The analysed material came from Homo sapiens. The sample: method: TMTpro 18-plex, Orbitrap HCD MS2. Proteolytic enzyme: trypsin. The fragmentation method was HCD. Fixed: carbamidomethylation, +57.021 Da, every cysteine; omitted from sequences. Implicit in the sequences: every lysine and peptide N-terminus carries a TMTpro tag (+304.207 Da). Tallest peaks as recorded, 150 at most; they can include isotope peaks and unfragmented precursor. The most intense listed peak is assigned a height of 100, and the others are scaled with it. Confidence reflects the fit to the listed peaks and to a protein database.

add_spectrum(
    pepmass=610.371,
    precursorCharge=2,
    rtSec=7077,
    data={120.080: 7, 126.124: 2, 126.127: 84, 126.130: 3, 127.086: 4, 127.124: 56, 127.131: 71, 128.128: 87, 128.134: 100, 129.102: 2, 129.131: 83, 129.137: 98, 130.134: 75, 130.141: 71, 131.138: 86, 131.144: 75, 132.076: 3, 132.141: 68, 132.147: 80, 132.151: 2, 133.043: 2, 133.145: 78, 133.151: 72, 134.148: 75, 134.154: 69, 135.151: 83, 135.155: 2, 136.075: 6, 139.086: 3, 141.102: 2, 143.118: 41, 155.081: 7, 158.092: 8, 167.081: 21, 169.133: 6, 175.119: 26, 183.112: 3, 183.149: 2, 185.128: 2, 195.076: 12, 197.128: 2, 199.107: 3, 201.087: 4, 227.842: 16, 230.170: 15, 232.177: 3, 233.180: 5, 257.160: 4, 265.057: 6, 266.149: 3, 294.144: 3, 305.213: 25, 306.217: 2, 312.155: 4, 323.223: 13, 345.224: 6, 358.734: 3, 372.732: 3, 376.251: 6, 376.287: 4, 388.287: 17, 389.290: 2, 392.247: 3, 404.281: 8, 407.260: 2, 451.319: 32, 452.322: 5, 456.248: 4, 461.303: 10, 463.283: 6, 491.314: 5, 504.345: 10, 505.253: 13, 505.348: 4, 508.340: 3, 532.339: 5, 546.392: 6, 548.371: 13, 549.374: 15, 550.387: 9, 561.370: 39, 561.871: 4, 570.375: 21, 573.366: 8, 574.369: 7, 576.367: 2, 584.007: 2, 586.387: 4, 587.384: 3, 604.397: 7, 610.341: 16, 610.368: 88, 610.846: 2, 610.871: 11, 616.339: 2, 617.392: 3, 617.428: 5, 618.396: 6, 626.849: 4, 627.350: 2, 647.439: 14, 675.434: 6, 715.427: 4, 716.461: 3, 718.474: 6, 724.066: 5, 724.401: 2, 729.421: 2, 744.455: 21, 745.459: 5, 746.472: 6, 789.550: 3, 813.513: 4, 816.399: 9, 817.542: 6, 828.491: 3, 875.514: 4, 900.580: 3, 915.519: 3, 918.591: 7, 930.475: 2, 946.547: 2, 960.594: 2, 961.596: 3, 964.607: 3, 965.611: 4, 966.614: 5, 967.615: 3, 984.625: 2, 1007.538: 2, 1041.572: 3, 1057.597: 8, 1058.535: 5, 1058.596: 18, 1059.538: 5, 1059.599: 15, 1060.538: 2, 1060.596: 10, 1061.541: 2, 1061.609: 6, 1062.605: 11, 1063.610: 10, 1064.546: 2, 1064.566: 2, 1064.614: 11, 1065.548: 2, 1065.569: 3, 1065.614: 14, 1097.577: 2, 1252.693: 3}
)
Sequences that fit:
1. SVLAAEAVR, very likely, 90%
Mods: only the fixed ones
Theoretical neutral mass: 1218.7257 Da
Matched intensity: 69%
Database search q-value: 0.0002
Protein: Apoptotic protease-activating factor 1 (APAF1, O14727)
Residues the ladder does not order: none
Fragment assignments: y1 +R 175.119, y3 +AV 345.224, y6 +AAE 616.339, y7 +L 729.421, y8 +V 828.491, b1 +S 392.247, b2 +V 491.314, b3 +L 604.397, b4 +A 675.434, b5 +A 746.472, b6 +E 875.514, b7 +A 946.547, y1-NH3 158.092, y2-NH3 257.160, b3-H2O 586.387, a4 647.439, a5 718.474, p^2+ 610.368, cleaved tag 305.213, reporter 126.124, reporter 126.127, reporter 126.130, reporter 127.124, reporter 127.131, reporter 128.128, reporter 128.134, reporter 129.131, reporter 129.137, reporter 130.134, reporter 130.141, reporter 131.138, reporter 131.144, reporter 132.141, reporter 132.147, reporter 132.151, reporter 133.145, reporter 133.151, reporter 134.148, reporter 134.154, reporter 135.151, reporter 135.155, cleaved tag iso1 306.217, p^2+ iso1 610.871